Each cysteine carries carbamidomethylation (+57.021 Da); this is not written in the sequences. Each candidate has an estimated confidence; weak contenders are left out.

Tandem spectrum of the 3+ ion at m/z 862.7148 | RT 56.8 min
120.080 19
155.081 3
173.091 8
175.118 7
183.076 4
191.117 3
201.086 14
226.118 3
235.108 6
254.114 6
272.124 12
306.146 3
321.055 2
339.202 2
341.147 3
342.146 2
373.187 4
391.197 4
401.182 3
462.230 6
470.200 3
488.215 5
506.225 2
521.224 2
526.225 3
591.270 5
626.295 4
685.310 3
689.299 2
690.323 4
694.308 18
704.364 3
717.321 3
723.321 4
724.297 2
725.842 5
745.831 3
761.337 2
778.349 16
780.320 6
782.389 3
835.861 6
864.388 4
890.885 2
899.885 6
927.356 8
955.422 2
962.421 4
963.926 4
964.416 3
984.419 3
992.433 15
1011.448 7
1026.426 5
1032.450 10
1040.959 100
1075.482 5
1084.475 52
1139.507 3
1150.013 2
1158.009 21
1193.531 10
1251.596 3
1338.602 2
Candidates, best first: {"EAAFSPGQQDWSRDFCIEASER": "99%"}
Formula: C110H160N32O39S | Theoretical neutral mass: 2585.1241 Da | Precursor mass error: -0.6 ppm | Share of listed intensity explained: 77% | Cleavages seen: 17 of 21 | Source protein: 182 kDa tankyrase-1-binding protein (TNKS1BP1, Q9C0C2) | Protein positions: 1099-1120 | Protein's organism: Homo sapiens | Order not shown by the fragments: E1-A2, S12-D14, S20-E21
Explained peaks: Imm-F = 120.080; internal PG = 155.081; a2 = 173.091; y1 = 175.118; b2-H2O = 183.076; b2 = 201.086; internal FS = 235.108; b3-H2O = 254.114; b3 = 272.124; internal AFS = 306.146; y3-H2O = 373.187; y3 = 391.197; b4-H2O = 401.182; y4 = 462.230; b5-H2O = 488.215; b5 = 506.225; internal PGQQD = 526.225; y5 = 591.270; y11++ = 685.310; y6 = 704.364; y12++ = 778.349; y13++ = 835.861; y7 = 864.388; y14-H2O++ = 890.885; y14++ = 899.885; y15-NH3++ = 955.422; y15++ = 963.926; y16++ = 992.433; y8 = 1011.448; y17-NH3++ = 1032.450; y17++ = 1040.959; y18-H2O++ = 1075.482; y18++ = 1084.475; y19++ = 1158.009; y20++ = 1193.531

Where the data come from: Species sampled: Homo sapiens. The sample: strain: HAP1; material: cells; genotype: ADO knockout, transfected with JUNB-FLAG plasmid; health: chronic myelogenous leukemia derived cell line; treatment: non-targeting control siRNA; dose: 25 nM siRNA; medium: IMDM; extract: JUNB-FLAG immunoprecipitation (Flag-Trap), Arg-C digest. Data were collected with HCD fragmentation on Orbitrap Eclipse.